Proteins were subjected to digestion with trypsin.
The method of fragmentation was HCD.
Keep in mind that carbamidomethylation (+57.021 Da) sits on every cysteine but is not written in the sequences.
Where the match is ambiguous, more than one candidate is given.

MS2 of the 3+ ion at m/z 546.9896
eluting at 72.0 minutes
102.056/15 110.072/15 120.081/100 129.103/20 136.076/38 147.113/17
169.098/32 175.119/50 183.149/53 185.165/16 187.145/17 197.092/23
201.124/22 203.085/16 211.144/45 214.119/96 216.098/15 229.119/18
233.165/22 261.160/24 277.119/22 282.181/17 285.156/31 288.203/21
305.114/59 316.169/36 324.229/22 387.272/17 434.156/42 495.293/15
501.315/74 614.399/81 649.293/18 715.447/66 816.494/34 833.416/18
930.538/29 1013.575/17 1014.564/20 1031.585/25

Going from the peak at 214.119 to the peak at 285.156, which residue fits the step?
The separation is 71.037, consistent with alanine (A) at residue mass 71.037.

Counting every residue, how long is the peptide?
The peptide has 15 residues.

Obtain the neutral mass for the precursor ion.
It is 1637.947 Da, since (m/z − 1.00728) × 3 gives that value.

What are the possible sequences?
1. VNAPILTNTTLNVIR [very high]

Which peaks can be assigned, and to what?
  175.12 y1
  288.20 y2
  387.27 y3
  501.32 y4
  614.40 y5
  715.45 y6
  816.49 y7
  930.54 y8
  1031.59 y9
  214.12 b2
  285.16 b3
  495.29 b5
  1013.58 y9-H2O
  1014.56 y9-NH3
  197.09 b2-NH3
  169.10 AP internal
  183.15 PI-CO internal
  211.14 PI internal
  216.10 TN internal
  282.18 API internal
  324.23 PIL internal

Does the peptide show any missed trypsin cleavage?
No, none.

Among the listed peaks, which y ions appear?
y1, y2, y3, y4, y5, y6, y7, y8 and y9.